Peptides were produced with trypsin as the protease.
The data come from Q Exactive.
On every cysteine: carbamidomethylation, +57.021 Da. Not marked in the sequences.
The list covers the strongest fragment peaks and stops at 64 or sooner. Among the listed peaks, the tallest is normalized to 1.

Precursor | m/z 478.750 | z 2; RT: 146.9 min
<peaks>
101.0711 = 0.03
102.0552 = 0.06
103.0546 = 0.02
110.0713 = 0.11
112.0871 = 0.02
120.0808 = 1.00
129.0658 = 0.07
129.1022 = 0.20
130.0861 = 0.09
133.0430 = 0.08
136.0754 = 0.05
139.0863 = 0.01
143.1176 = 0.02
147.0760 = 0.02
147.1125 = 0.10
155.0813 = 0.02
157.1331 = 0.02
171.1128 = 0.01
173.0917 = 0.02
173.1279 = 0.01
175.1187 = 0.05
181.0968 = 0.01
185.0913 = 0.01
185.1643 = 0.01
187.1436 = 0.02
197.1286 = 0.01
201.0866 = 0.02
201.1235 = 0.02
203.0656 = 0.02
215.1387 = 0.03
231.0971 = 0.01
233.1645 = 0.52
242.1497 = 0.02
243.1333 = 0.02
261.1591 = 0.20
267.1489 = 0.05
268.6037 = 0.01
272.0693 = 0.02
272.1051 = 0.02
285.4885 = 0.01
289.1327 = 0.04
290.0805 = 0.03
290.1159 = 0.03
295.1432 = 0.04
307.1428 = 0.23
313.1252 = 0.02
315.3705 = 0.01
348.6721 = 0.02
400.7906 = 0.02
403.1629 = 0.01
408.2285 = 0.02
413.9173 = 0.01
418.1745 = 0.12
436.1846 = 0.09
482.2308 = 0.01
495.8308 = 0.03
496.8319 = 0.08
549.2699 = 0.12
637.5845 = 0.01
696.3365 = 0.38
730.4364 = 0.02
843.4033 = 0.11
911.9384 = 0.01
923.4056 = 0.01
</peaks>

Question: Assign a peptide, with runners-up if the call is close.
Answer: LFFLECK [confident, 99%]

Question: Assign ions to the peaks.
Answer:
mz,ion
102.0552,immonium E
120.0808,immonium F
129.1022,y1-H2O+
130.0861,y1-NH3+
133.0430,immonium C(cam)
147.1125,y1+
215.1387,int LE-CO
233.1645,a2+
243.1333,int LE
261.1591,b2+
267.1489,int FF-CO
272.0693,int EC-H2O
289.1327,y2-H2O+
290.0805,int EC
290.1159,y2-NH3+
295.1432,int FF
307.1428,y2+
348.6721,y5++
403.1629,int LEC
408.2285,b3+
418.1745,y3-H2O+
436.1846,y3+
549.2699,y4+
696.3365,y5+
843.4033,y6+

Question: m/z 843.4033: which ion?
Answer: It is y6+ at m/z 843.4033: the last 6 residues (FFLECK), charge 1+.

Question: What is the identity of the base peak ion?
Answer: At m/z 120.0808: immonium F, corresponding to the immonium ion of phenylalanine.

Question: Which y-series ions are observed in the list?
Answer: y1, y2, y3, y4, y5 and y6.

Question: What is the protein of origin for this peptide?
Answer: Eukaryotic translation initiation factor 2 subunit 2 (Bma-iftb-1, A0A0K0JG92), residues 213 to 219.